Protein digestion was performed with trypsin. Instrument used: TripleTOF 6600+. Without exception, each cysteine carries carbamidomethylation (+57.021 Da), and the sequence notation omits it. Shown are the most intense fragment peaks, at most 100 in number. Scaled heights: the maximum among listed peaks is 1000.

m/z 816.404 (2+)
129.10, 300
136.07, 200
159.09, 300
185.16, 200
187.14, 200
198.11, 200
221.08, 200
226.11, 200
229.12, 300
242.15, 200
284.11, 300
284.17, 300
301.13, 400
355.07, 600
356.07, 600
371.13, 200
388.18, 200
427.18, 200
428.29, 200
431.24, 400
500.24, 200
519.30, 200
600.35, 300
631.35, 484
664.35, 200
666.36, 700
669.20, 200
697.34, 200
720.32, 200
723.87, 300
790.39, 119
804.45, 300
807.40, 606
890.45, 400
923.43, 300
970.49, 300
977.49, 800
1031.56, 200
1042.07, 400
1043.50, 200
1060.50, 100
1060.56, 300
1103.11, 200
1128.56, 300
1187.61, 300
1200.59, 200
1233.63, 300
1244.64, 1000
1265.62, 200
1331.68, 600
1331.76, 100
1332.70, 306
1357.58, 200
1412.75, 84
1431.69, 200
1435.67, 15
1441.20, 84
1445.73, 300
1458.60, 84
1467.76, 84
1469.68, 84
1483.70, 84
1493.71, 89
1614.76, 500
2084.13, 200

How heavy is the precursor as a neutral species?
1630.793 Da, from (m/z − 1.00728) × 2.

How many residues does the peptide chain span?
14 residues in total.

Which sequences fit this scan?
{"WNSGPLSCVSIFHK": "very high"}

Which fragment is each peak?
129.10 [y1-H2O], 159.09 [W immonium], 284.11 [b2-NH3], 284.17 [y2], 301.13 [b2], 371.13 [b3-NH3], 427.18 [b4-H2O], 431.24 [y3], 631.35 [y5], 807.40 [prec-H2O(2+)], 890.45 [y7], 977.49 [y8], 1187.61 [y10], 1244.64 [y11], 1331.68 [y12], 1445.73 [y13]

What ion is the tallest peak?
The signal at m/z 1244.64 corresponds to y11, namely the last 11 residues (GPLSCVSIFHK), charge 1+.

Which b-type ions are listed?
b2.